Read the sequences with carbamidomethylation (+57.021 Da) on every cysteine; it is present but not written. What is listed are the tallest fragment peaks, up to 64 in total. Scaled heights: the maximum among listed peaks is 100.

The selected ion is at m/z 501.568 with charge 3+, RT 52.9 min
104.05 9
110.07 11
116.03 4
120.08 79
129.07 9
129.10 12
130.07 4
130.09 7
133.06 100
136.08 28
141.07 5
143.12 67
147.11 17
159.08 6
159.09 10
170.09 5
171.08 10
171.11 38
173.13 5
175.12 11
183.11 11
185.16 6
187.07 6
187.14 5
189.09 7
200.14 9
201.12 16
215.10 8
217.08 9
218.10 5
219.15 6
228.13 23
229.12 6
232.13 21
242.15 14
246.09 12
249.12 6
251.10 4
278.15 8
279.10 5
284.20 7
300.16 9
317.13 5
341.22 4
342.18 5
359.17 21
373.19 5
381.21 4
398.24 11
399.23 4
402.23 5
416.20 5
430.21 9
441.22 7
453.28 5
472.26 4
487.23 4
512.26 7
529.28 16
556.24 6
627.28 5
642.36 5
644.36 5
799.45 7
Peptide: GLEVFTNDADYMK
Match confidence: firm, 99%
Modified residues: none; Cleavages seen: 7 of 12; Residues the ladder does not order: G1-L2, V4-D8
Marked peaks:
- 104.05: Imm-M
- 120.08: Imm-F
- 129.10: y1-H2O
- 130.09: y1-NH3
- 136.08: Imm-Y
- 143.12: a2
- 147.11: y1
- 171.11: b2
- 278.15: y2
- 300.16: b3
- 381.21: b4-H2O
- 441.22: y3
- 556.24: y4
- 627.28: y5

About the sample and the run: Digest: trypsin. The peptide ions were fragmented by HCD.